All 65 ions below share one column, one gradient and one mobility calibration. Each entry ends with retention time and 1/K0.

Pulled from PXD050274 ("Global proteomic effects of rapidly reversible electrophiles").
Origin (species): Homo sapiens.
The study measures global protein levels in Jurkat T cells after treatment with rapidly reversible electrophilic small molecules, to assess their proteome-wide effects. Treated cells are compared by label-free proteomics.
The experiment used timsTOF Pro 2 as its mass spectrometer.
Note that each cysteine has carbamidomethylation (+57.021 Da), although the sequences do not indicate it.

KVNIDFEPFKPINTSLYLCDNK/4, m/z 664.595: 39.7 min, 1/K0 0.914
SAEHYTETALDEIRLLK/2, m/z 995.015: 36.2 min, 1/K0 1.207
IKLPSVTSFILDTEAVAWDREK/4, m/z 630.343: 47.6 min, 1/K0 0.863
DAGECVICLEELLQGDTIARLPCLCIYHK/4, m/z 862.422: 51.7 min, 1/K0 1.014
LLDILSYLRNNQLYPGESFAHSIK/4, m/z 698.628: 47.0 min, 1/K0 0.942
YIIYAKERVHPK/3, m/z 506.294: 18.5 min, 1/K0 0.792
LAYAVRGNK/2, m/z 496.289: 17.2 min, 1/K0 0.826
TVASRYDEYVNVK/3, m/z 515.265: 25.4 min, 1/K0 0.797
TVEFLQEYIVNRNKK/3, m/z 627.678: 32.6 min, 1/K0 0.833
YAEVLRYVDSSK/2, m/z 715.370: 29.1 min, 1/K0 1.018
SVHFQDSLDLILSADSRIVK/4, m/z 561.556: 42.6 min, 1/K0 0.859
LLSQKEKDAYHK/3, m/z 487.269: 13.6 min, 1/K0 0.752
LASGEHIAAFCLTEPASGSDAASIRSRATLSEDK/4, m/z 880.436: 31.6 min, 1/K0 1.061
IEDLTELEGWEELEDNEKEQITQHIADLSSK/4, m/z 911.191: 46.2 min, 1/K0 1.064
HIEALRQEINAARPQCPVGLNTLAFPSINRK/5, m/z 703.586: 34.6 min, 1/K0 0.992
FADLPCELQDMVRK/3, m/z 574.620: 37.7 min, 1/K0 0.824
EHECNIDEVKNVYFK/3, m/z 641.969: 27.9 min, 1/K0 0.882
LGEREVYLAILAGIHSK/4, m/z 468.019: 40.7 min, 1/K0 0.767
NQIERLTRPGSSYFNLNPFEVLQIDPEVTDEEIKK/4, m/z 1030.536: 45.3 min, 1/K0 1.086
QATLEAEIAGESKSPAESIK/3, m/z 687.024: 30.1 min, 1/K0 0.962
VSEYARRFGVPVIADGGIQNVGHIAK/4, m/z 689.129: 33.2 min, 1/K0 0.979
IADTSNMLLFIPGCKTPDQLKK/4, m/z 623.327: 37.1 min, 1/K0 0.873
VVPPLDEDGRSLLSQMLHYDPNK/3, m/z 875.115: 44.0 min, 1/K0 1.010
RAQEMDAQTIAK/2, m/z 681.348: 18.4 min, 1/K0 0.947
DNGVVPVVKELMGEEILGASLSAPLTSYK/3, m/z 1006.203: 52.8 min, 1/K0 1.022
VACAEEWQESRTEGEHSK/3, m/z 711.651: 18.9 min, 1/K0 0.899
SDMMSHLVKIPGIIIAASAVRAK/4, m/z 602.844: 42.8 min, 1/K0 0.899
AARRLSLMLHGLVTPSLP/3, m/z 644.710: 38.1 min, 1/K0 0.843
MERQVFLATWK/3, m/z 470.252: 32.3 min, 1/K0 0.724
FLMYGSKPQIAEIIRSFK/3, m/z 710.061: 40.9 min, 1/K0 0.994
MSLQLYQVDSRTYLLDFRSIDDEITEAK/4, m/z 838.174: 46.0 min, 1/K0 1.011
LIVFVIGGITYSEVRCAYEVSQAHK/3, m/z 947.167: 46.8 min, 1/K0 1.150
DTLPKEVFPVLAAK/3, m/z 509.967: 37.5 min, 1/K0 0.780
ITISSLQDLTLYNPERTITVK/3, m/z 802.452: 42.4 min, 1/K0 0.988
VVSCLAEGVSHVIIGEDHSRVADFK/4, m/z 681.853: 34.9 min, 1/K0 0.914
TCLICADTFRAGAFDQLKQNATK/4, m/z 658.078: 34.7 min, 1/K0 0.890
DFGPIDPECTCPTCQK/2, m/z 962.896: 31.3 min, 1/K0 1.080
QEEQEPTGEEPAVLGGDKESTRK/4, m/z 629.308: 21.5 min, 1/K0 0.866
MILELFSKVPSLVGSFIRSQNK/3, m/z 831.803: 52.3 min, 1/K0 1.068
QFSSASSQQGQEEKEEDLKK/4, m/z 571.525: 17.1 min, 1/K0 0.812
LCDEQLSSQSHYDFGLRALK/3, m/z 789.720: 32.1 min, 1/K0 0.980
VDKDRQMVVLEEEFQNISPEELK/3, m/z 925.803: 40.6 min, 1/K0 0.982
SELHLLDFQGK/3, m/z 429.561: 34.0 min, 1/K0 0.708
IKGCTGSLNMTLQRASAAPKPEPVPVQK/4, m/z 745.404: 27.1 min, 1/K0 0.986
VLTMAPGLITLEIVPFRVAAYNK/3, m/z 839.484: 50.7 min, 1/K0 1.000
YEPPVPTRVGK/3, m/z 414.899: 23.3 min, 1/K0 0.731
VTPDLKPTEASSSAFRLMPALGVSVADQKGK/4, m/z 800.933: 36.9 min, 1/K0 1.049
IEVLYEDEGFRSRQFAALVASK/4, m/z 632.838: 37.0 min, 1/K0 0.878
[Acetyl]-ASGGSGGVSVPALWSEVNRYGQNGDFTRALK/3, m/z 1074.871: 44.3 min, 1/K0 1.180
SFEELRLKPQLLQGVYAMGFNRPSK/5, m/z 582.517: 40.0 min, 1/K0 0.894
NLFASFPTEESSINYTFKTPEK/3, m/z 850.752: 39.9 min, 1/K0 0.955
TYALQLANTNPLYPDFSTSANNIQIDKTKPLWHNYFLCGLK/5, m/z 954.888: 45.3 min, 1/K0 1.128
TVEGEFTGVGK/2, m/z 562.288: 25.6 min, 1/K0 0.844
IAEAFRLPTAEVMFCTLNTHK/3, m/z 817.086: 41.7 min, 1/K0 1.031
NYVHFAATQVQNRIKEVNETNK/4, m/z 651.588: 30.3 min, 1/K0 0.884
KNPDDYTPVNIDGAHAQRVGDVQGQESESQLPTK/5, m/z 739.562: 26.7 min, 1/K0 0.988
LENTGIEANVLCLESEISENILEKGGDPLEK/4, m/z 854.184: 52.6 min, 1/K0 0.990
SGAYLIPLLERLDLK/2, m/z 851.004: 47.0 min, 1/K0 1.125
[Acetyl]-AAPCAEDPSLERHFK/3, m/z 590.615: 26.1 min, 1/K0 0.801
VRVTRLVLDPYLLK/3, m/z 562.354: 35.4 min, 1/K0 0.893
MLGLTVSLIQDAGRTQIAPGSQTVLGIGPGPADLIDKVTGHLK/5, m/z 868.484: 48.9 min, 1/K0 1.031
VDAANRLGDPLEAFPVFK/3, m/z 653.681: 43.1 min, 1/K0 0.867
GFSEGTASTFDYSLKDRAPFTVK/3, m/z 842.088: 34.3 min, 1/K0 1.017
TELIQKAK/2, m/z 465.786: 15.5 min, 1/K0 0.790
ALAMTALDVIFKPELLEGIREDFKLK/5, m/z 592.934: 51.7 min, 1/K0 0.837